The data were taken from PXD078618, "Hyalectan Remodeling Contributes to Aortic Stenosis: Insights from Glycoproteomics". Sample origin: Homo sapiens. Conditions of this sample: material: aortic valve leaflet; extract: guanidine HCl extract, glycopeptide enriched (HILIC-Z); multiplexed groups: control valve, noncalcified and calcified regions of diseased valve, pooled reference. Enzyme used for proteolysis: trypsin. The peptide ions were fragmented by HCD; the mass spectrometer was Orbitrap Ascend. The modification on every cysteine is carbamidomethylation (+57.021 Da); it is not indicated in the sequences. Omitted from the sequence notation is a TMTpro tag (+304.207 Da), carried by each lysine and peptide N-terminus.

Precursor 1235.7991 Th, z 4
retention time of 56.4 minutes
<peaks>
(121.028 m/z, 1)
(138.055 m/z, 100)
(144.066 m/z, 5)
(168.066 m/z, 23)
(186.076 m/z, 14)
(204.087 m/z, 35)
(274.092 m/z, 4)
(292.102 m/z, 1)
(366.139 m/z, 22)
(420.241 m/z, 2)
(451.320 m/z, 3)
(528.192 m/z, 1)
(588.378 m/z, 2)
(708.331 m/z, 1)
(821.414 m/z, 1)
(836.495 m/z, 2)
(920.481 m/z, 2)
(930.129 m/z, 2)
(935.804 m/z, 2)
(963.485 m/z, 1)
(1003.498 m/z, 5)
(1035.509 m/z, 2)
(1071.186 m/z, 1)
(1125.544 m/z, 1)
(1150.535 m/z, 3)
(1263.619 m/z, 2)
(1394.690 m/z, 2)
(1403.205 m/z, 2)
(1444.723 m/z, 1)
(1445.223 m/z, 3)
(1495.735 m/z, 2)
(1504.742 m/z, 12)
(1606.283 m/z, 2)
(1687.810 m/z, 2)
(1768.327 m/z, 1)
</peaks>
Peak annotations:
HexNAc fragment: 138.055
HexNAc fragment: 144.066
HexNAc-2H2O: 168.066
HexNAc-H2O: 186.076
HexNAc: 204.087
HexHexNAc: 366.139
b1: 420.241
y1: 451.320
Hex2HexNAc: 528.192
y2: 588.378
b3: 708.331
b4: 821.414
y4: 836.495
b5: 920.481
Y0+++: 935.804
Y1+++: 1003.498
b6: 1035.509
Y2+++: 1071.186
b7: 1150.535
b8: 1263.619
Y0++: 1403.205
Y1++: 1504.742
Y2++: 1606.283
Y4++: 1768.327
Peptide call: DQCIVDDITYNVNDTFHK carrying about 2134 Da of N-glycan of unsettled composition, taking the precursor as the M+1 isotope peak - highly likely
Neutral mass: 4939.167 Da